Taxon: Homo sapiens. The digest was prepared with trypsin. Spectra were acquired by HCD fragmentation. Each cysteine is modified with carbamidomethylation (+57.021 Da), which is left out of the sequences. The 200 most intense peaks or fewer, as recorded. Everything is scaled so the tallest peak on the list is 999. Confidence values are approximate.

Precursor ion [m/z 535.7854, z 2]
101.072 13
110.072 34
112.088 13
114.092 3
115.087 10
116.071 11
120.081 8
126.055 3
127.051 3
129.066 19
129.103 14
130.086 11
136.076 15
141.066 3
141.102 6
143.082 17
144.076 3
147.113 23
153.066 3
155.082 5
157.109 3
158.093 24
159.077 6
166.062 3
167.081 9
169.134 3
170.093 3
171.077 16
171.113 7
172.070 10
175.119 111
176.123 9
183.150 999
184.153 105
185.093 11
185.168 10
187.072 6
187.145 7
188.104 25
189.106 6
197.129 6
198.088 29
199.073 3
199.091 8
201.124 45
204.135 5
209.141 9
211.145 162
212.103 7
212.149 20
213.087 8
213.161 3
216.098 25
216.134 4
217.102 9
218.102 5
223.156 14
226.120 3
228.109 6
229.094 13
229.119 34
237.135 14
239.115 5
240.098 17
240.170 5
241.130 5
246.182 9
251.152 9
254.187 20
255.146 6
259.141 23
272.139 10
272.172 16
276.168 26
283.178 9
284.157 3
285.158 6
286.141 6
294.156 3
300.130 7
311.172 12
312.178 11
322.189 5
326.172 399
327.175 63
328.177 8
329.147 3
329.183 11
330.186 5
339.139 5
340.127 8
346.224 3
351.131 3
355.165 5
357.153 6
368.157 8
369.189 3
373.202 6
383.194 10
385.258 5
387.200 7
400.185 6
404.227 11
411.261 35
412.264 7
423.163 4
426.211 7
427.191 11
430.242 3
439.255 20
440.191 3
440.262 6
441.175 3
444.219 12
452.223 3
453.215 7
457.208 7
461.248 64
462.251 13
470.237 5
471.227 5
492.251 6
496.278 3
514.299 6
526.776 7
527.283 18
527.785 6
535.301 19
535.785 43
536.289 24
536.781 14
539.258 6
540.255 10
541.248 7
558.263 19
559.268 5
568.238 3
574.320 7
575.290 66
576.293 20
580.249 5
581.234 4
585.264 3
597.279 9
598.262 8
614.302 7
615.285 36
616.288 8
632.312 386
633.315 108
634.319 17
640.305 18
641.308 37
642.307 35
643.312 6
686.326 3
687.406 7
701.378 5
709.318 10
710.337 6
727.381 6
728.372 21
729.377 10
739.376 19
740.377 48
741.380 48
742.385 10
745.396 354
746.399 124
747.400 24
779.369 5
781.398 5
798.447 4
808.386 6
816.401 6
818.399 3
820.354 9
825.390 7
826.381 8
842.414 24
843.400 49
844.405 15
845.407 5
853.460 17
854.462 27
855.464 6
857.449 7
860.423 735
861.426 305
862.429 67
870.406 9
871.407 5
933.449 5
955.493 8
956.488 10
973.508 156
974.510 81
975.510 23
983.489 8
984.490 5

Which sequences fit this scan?
PIDLGNGQTR
Estimated confidence: 99%

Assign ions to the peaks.
y1 = 175.119, y2 = 276.168, y3 = 404.227, y4 = 461.248, y5 = 575.290, y6 = 632.312, y7 = 745.396, y7(2+) = 373.202, y8 = 860.423, y9 = 973.508, b2 = 211.145, b3 = 326.172, b4 = 439.255, b5 = 496.278, y1-18 = 157.109, y1-17 = 158.093, y2-17 = 259.141, y3-17 = 387.200, y4-17 = 444.219, y5-17 = 558.263, y6-18 = 614.302, y6-17 = 615.285, y7-18 = 727.381, y7-17 = 728.372, y8-18 = 842.414, y8-17 = 843.400, y9-18 = 955.493, y9-17 = 956.488, a2 = 183.150, a4 = 411.261, parent-18(2+) = 526.776, parent(2+) = 535.785, internal GN-28 = 144.076, internal LG = 171.113, internal GN = 172.070, internal ID-28 = 201.124, internal GNG = 229.094, internal ID = 229.119, internal LGN = 285.158, internal DLG = 286.141, internal NGQ = 300.130, internal GNGQ = 357.153, internal DLGN = 400.185, Imm-Q = 101.072, Imm-R-17 = 112.088, y1 M+1 = 176.123, a2 M+1 = 184.153, b2 M+1 = 212.149, b3 M+1 = 327.175, b3 M+2 = 328.177, a4 M+1 = 412.264, b4 M+1 = 440.262, y4 M+1 = 462.251, parent(2+) M+1 = 536.289, y5-17 M+1 = 559.268, y5 M+1 = 576.293, y6-17 M+1 = 616.288, y6 M+1 = 633.315, y6 M+2 = 634.319, y7-17 M+1 = 729.377, y7 M+1 = 746.399, y7 M+2 = 747.400, y8-17 M+1 = 844.405, y8-17 M+2 = 845.407, y8 M+1 = 861.426, y8 M+2 = 862.429, y9 M+1 = 974.510, y9 M+2 = 975.510